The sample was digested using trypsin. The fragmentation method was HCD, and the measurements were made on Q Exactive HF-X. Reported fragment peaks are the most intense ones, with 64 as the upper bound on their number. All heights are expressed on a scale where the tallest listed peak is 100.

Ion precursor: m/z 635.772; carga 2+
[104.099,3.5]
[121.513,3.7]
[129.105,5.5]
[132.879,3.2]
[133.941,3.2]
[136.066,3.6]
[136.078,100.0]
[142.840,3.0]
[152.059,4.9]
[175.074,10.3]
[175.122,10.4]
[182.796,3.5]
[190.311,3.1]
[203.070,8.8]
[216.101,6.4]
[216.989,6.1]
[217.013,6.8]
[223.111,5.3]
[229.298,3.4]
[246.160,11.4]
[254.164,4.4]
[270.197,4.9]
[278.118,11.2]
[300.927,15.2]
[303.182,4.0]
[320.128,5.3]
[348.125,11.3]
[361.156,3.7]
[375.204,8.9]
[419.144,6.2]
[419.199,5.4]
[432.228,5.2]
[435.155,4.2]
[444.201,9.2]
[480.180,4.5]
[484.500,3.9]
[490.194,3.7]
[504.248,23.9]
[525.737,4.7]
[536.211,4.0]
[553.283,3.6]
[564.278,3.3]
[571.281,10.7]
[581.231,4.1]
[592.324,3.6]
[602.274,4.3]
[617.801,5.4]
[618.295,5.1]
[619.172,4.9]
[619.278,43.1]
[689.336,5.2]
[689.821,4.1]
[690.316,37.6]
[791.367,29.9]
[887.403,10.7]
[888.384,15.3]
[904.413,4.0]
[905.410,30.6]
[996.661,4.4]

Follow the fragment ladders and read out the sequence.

Precursor (2+) at m/z 635.772: neutral mass 1269.529 Da.

With water plus a proton (19.018) as the starting point, the y ladder from the C-terminus reads:
y1 175.122: +156.104 = R
y2 246.160: +71.038 = A
y3 375.204: +129.044 = E
y4 504.248: +129.044 = E
y5 619.278: +115.030 = maybe D
y6 690.316: +71.038 = A
y7 791.367: +101.051 = T
y8 905.410: +114.043 = N
Gap between the last y ion and the whole peptide (MH+): 365.13 = a gap of unknown composition

Here is the b series, read from the N-terminus and starting from a proton (1.007):
b2 203.070: +202.063 = maybe A + M, or D + S; order not shown
b4 480.180: +277.110 = maybe N + Y; order not shown
b5 581.231: +101.051 = T

The complement of y 905.410 lies 163.06 from b 203.070: Y

Together the steps give {202.063}YNTA{115.030}EEAR, with each open stretch written as its mass.

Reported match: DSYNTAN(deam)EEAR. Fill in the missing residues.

202.063 = DS (calculated 202.059)
115.030 = N(deam) (calculated 115.027)
Calculated mass 1269.511 Da; observed 1269.529 Da.

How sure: 0.98
Interpreted peaks:
m/z 136.08: immonium Y
m/z 175.07: a2
m/z 175.12: y1
m/z 203.07: b2
m/z 216.10: internal-NT
m/z 246.16: y2
m/z 278.12: internal-YN
m/z 348.13: b3-H2O
m/z 375.20: y3
m/z 444.20: y8-H2O++
m/z 480.18: b4
m/z 504.25: y4
m/z 525.74: y9-H2O++
m/z 581.23: b5
m/z 619.28: y5
m/z 690.32: y6
m/z 791.37: y7
m/z 887.40: y8-H2O
m/z 888.38: y8-NH3
m/z 905.41: y8